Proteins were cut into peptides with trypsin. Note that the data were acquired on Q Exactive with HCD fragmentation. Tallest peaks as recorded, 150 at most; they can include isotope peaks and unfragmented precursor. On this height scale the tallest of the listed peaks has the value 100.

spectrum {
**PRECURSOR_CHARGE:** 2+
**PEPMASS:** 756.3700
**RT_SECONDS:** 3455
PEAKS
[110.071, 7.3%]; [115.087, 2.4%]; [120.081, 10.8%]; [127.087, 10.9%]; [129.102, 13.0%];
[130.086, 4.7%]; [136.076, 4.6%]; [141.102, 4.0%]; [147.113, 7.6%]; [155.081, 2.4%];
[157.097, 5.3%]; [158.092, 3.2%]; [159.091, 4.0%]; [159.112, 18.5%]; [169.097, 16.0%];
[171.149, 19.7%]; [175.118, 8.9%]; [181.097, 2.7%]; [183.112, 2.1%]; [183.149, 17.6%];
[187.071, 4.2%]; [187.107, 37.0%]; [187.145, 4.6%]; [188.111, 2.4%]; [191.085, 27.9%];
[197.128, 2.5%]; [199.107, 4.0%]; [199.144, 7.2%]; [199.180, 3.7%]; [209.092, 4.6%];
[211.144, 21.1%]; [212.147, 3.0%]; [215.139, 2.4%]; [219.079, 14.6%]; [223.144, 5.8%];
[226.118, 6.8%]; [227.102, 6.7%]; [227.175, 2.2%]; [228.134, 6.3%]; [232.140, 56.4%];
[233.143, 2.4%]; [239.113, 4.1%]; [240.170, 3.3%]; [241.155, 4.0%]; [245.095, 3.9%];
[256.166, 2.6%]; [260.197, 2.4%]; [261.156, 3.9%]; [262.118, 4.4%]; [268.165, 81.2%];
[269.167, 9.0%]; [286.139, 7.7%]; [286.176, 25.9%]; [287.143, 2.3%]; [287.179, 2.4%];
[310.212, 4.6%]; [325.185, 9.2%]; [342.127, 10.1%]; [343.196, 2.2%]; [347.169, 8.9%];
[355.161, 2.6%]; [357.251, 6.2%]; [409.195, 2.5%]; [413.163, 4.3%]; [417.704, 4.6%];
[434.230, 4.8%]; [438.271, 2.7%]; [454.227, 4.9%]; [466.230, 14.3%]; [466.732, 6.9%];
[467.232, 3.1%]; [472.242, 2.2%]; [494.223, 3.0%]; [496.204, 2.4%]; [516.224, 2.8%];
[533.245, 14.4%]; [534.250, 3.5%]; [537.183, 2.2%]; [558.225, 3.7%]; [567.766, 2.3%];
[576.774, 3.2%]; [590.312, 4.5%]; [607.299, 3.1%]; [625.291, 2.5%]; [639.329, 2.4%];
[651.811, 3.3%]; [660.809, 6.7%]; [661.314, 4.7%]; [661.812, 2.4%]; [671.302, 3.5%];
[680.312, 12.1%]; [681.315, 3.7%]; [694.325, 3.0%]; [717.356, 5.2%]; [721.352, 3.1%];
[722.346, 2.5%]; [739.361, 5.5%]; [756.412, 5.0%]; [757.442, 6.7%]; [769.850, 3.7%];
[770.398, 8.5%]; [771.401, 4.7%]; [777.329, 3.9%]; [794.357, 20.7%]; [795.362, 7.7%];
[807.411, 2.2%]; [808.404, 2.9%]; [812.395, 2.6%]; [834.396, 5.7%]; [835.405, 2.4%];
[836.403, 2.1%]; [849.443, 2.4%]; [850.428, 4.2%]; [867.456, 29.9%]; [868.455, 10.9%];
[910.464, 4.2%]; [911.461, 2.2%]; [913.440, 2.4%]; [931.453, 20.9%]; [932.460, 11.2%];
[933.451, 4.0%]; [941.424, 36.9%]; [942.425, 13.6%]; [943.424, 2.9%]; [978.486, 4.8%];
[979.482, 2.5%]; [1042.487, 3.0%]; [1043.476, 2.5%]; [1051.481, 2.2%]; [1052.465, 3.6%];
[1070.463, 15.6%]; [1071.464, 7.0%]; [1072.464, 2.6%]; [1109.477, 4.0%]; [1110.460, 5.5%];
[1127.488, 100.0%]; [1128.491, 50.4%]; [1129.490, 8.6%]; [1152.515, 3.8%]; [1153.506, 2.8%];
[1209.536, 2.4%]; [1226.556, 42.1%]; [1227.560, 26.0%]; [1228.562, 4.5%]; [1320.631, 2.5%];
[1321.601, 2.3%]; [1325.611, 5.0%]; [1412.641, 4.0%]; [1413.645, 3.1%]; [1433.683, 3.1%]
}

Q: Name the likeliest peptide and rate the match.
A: VSVVGEFNFWDGR (99%)

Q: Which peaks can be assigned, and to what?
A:
1127.49 y9
268.17 b3-H2O
232.14 y2
1128.49 y9 iso1
1226.56 y10
187.11 b2
941.42 y7
1227.56 y10 iso1
286.18 b3
794.36 y6
171.15 internal-VV-CO
159.11 a2
169.10 b2-H2O
1070.46 y8
533.25 y4
942.43 y7 iso1
129.10 internal-VG-CO
680.31 y5
120.08 imm(F)
269.17 b3-H2O iso1
347.17 y3
175.12 y1
1129.49 y9 iso2
795.36 y6 iso1
286.14 internal-VGE
199.14 internal-VV
1071.46 y8 iso1
1110.46 y9-NH3
157.10 internal-VG
1228.56 y10 iso2
262.12 internal-FN
187.07 internal-GE
1109.48 y9-H2O
159.09 imm(W)
777.33 y6-NH3
681.32 y5 iso1
1052.47 y8-H2O
534.25 y4 iso1
158.09 y1-NH3
943.42 y7 iso2
516.22 y4-NH3
256.17 internal-VVG
1072.46 y8 iso2
287.18 b3 iso1
233.14 y2 iso1
188.11 b2 iso1
1209.54 y10-NH3
287.14 internal-VGE iso1
343.20 internal-SVVG

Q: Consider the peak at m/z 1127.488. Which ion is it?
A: Peak at m/z 1127.488, assigned y9: the last 9 residues (GEFNFWDGR), charge 1+.

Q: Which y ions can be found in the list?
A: y1, y2, y3, y4, y5, y6, y7, y8, y9 and y10.

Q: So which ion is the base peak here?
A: m/z 1127.488 = y9; the last 9 residues (GEFNFWDGR), charge 1+.

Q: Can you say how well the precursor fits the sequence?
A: Theoretical m/z 756.3675; mass error +3.3 ppm.